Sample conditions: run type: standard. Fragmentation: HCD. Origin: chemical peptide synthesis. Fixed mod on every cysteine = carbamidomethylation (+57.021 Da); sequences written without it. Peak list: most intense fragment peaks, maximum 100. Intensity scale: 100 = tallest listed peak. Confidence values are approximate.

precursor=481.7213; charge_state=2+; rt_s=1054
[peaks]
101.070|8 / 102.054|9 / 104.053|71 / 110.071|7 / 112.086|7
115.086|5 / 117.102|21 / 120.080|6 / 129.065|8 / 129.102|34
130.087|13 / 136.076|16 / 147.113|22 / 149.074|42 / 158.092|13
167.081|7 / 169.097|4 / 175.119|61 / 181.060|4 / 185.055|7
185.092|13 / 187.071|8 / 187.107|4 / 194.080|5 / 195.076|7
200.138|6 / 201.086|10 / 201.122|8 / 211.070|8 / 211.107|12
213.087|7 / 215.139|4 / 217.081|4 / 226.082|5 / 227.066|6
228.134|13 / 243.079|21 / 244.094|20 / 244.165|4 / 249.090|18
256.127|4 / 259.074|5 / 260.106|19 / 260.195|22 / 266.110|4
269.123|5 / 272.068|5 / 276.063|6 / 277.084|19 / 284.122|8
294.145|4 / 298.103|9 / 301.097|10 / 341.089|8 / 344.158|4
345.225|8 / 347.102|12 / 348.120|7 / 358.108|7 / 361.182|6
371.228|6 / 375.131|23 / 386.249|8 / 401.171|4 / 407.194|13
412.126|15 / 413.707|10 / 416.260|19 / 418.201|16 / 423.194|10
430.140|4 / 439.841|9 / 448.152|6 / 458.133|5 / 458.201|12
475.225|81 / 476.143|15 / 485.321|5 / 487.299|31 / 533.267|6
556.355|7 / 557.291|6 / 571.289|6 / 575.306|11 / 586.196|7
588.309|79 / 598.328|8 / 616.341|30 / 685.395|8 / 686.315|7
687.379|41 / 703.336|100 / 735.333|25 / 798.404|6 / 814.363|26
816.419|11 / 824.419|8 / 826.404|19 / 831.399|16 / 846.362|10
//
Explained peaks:
| m/z | ion |
|---|---|
| 175.119 | y1 +R |
| 361.182 | y3 +GE |
| 418.201 | y4 +G |
| 475.225 | y5 +G |
| 588.309 | y6 +L |
| 703.336 | y7 +D |
| 831.399 | y8 +Q |
| 260.106 | b2 +MQ |
| 375.131 | b3 +D |
| 158.092 | y1-NH3 |
| 344.158 | y3-NH3 |
| 458.201 | y5-NH3 |
| 571.289 | y6-NH3 |
| 686.315 | y7-NH3 |
| 814.363 | y8-NH3 |
| 407.194 | y8-H2O^2 |
| 243.079 | b2-NH3 |
| 358.108 | b3-NH3 |
| 187.071 | internal GE |
| 228.134 | internal LGG |
| 244.094 | internal QD |
| 101.070 | Q immonium |
| 102.054 | E immonium |
| 104.053 | M immonium |
| 112.086 | R-NH3 immonium |
Candidate: MQDLGGGER
Assignment confidence: almost certain, 99%
Calculated mass: 961.4287 Da; Error: -0.7 ppm; Share of listed intensity explained: 45%